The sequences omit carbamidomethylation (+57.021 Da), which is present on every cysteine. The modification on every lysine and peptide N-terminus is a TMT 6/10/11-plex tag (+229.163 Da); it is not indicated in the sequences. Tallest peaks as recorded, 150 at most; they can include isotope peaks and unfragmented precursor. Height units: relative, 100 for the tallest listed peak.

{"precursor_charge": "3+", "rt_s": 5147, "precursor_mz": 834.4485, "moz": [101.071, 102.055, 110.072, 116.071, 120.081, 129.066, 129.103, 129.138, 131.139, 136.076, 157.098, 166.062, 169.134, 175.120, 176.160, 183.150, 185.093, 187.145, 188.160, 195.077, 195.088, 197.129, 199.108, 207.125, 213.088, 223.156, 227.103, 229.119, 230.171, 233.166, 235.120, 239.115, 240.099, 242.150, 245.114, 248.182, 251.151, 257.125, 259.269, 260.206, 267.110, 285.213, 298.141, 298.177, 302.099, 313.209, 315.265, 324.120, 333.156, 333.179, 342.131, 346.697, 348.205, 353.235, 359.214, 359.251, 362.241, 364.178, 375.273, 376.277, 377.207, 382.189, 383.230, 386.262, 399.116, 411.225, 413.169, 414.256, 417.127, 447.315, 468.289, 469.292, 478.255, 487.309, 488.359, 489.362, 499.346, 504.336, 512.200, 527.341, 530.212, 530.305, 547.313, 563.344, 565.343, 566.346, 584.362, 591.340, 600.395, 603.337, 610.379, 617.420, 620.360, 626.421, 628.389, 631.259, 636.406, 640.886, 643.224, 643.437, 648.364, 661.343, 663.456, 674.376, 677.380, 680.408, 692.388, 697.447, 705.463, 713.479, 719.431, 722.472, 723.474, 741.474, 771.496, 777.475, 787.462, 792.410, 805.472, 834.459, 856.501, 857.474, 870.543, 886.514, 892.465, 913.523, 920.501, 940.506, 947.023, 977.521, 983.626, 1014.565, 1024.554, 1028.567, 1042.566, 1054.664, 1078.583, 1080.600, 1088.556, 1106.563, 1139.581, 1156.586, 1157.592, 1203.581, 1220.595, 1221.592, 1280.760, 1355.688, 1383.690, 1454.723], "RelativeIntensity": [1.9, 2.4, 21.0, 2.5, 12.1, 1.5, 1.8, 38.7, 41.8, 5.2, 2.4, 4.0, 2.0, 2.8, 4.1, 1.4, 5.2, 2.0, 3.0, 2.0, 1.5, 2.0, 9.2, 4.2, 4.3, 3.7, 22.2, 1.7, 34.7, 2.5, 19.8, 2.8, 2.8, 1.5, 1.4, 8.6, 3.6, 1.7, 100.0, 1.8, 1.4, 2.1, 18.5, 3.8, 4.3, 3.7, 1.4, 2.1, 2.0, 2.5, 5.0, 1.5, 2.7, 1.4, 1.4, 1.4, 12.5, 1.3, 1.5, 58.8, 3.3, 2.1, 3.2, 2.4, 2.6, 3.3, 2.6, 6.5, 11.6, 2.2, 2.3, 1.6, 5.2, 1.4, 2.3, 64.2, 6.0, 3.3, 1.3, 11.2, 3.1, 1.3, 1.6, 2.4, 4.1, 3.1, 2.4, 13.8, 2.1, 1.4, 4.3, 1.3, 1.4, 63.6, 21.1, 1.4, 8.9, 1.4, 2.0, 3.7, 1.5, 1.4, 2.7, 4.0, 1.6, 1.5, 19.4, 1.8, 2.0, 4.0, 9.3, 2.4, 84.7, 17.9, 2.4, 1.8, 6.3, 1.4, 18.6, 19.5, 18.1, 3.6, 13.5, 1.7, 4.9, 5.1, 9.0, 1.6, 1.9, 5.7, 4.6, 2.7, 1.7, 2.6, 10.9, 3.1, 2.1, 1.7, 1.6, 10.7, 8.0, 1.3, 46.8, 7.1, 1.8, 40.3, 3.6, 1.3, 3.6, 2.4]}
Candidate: M(ox)TITLN(deam)GEDPEALFPHLK
Reliability: 99%
Calculated monoisotopic mass: 2500.3289 Da; Intensity explained: 74%; Backbone bonds with an ion: 16 of 17; Precursor neutral mass: 2500.324 Da; Stretches of unproven order: P10-E11
Marked peaks: 376.277 is y1; 489.362 is y2; 626.421 is y3; 723.474 is y4; 362.241 is y4(2+); 870.543 is y5; 983.626 is y6; 1054.664 is y7; 1280.760 is y9; 640.886 is y9(2+); 377.207 is b1; 478.255 is b2; 591.340 is b3; 692.388 is b4; 805.472 is b5; 920.501 is b6; 977.521 is b7; 1106.563 is b8; 1221.592 is b9; 359.251 is y1-NH3; 705.463 is y4-H2O; 414.256 is b2-CH4SO; 527.341 is b3-CH4SO; 628.389 is b4-CH4SO; 674.376 is b4-H2O; 741.474 is b5-CH4SO; 787.462 is b5-H2O; 856.501 is b6-CH4SO; 913.523 is b7-CH4SO; 1042.566 is b8-CH4SO; 1088.556 is b8-H2O; 1157.592 is b9-CH4SO; 1203.581 is b9-H2O; 1383.690 is b11-CH4SO; 1454.723 is b12-CH4SO; 563.344 is a3; 777.475 is a5; 834.459 is prec(3+); 185.093 is DP-CO internal; 199.108 is PE-CO internal; 207.125 is PH-CO internal; 213.088 is DP internal; 223.156 is HL-CO internal; 227.103 is PE internal; 229.119 is LN(deam) internal; 235.120 is PH internal; 251.151 is HL internal; 298.141 is PEA internal; 302.099 is N(deam)GE internal; 324.120 is EDP-H2O internal; 342.131 is EDP internal; 348.205 is PHL internal; 382.189 is FPH internal; 411.225 is PEAL internal; 413.169 is DPEA internal; 417.127 is N(deam)GED internal; 102.055 is E immonium; 110.072 is H immonium; 120.081 is F immonium; 230.171 is cleaved tag; 129.138 is reporter; 131.139 is reporter

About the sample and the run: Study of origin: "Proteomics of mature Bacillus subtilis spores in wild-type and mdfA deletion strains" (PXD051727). The specimen is from Bacillus subtilis PY79. The sample: strain: PY79; material: mature spores; extract: high pH reversed-phase peptide fraction; fraction: 4. The protease used was trypsin. Acquired on Orbitrap Fusion.